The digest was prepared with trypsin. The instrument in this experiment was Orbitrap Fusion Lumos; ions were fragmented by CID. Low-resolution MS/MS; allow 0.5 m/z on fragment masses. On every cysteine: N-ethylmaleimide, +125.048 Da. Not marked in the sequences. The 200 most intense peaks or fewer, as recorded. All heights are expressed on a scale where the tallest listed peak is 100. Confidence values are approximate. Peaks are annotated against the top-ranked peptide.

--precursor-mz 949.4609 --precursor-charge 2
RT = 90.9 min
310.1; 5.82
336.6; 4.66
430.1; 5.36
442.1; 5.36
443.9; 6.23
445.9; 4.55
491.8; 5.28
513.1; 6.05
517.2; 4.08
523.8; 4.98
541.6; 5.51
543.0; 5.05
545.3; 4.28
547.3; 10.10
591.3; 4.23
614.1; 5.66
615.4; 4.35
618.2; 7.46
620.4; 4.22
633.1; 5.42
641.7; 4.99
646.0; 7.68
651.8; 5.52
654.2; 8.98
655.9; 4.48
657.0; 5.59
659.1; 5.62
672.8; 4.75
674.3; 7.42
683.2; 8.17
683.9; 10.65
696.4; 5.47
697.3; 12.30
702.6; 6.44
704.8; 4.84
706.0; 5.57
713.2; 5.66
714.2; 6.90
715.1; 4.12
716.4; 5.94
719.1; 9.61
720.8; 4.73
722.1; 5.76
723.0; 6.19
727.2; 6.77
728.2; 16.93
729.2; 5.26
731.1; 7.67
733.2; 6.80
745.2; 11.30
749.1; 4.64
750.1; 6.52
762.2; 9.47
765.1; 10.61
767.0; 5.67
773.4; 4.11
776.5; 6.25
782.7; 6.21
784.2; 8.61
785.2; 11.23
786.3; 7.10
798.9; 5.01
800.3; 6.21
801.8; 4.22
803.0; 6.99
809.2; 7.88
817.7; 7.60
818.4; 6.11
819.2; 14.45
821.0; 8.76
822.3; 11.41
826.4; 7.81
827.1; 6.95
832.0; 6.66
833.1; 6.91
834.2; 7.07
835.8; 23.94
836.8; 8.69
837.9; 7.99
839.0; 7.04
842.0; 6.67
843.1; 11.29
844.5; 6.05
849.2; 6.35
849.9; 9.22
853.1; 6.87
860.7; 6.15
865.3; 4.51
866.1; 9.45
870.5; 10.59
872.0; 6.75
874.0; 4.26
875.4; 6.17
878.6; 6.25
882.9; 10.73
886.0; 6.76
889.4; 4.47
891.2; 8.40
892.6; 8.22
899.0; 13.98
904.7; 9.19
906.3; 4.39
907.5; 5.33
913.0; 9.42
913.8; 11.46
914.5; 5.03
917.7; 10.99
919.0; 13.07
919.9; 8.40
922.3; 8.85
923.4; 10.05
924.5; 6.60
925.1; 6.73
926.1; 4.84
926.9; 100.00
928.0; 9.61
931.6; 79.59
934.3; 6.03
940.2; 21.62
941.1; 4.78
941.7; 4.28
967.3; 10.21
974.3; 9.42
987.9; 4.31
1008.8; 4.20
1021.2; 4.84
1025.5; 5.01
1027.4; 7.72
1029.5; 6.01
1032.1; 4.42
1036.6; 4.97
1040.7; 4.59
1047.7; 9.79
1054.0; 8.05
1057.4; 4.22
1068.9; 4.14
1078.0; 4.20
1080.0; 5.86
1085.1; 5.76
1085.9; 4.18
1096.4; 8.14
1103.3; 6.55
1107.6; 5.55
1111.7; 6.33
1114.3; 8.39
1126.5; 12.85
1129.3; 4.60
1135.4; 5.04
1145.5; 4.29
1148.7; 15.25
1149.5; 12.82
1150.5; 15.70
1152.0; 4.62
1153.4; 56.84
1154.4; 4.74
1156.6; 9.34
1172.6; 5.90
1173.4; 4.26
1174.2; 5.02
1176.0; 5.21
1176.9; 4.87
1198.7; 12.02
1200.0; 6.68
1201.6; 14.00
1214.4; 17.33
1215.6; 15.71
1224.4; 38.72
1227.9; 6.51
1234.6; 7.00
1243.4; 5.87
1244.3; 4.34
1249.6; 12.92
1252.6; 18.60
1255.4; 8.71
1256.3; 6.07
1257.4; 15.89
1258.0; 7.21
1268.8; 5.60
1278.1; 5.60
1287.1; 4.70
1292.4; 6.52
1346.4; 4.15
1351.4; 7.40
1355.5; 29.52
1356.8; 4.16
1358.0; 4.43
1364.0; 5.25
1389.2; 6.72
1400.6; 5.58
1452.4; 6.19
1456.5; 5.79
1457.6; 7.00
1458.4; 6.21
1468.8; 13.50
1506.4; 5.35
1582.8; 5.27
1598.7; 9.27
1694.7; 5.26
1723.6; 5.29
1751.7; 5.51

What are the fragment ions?
b4 at 430.1, y5 at 547.3, y6 at 618.2, b6 at 674.3, b7-H2O at 727.2, b7-NH3 at 728.2, b7-NH3 M+1 at 729.2, b7 at 745.2, y7 at 765.1, b8-H2O at 784.2, b8-NH3 at 785.2, b8-NH3 M+1 at 786.3, y8 at 866.1, b9 at 931.6, parent-H2O(2+) at 940.2, y9 at 967.3, y10 at 1096.4, y11 at 1153.4, y11 M+1 at 1154.4, y12 at 1224.4, y13 at 1355.5, y14 at 1468.8, b17 at 1751.7

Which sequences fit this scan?
LSDNLMAGETTFATDALK [very strong]

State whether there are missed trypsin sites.
It has none.